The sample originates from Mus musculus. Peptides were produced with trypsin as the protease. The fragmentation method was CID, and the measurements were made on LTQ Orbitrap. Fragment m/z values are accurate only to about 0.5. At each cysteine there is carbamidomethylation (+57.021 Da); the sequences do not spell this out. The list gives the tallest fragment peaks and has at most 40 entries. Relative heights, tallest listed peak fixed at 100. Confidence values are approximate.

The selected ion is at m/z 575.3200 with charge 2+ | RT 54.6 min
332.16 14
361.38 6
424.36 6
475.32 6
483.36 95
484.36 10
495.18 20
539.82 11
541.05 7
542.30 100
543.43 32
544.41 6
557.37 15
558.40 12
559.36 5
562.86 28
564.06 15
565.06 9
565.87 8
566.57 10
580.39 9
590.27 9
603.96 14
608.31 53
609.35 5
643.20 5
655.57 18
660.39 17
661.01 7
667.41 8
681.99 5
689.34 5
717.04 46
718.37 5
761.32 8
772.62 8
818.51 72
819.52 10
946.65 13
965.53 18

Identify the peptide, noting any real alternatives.
ALM[Oxidation]YIPQLGK (confidence 99%)

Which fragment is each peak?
[(332.16, "b3"), (483.36, "y8(2+)"), (495.18, "b4"), (539.82, "y9(2+)"), (542.30, "y5"), (543.43, "y5 M+1"), (566.57, "parent-H2O(2+)"), (590.27, "b5-H2O"), (608.31, "b5"), (609.35, "b5 M+1"), (818.51, "y7"), (819.52, "y7 M+1"), (946.65, "b8"), (965.53, "y8")]

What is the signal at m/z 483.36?
The peak at m/z 483.36 is assigned to y8(2+), which represents the last 8 residues (MYIPQLGK), charge 2+.